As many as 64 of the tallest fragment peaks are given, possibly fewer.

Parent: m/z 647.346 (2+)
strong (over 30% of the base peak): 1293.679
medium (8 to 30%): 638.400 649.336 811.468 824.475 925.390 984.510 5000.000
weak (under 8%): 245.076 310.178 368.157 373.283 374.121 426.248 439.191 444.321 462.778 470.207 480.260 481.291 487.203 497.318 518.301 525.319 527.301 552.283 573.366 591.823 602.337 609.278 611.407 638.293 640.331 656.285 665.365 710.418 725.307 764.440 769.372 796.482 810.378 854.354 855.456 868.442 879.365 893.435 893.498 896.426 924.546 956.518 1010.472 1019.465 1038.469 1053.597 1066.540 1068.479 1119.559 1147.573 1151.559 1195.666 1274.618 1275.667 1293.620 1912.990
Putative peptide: ARPTVLWC[Carbamidomethyl]YK
Confidence in the match: 99%
Formula: C60H92N16O14S | Matched intensity: 50% | Observed mass: 1292.677 Da | Order not shown by the fragments: A1-R2, P3-T4
Fragment ions:
310.178: y2 +YK
470.207: y3 +C[Carbamidomethyl]
656.285: y4 +W
769.372: y5 +L
868.442: y6 +V
1066.540: y8 +PT
426.248: b4
525.319: b5 +V
638.400: b6 +L
824.475: b7 +W
984.510: b8 +C[Carbamidomethyl]
1147.573: b9 +Y
497.318: a5
796.482: a7
956.518: a8
1293.679: precursor

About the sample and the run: The sample analysed here came from Adineta vaga. Experimental condition: material: whole animal soluble protein extract. The digest was prepared with trypsin. Instrument = timsTOF Pro.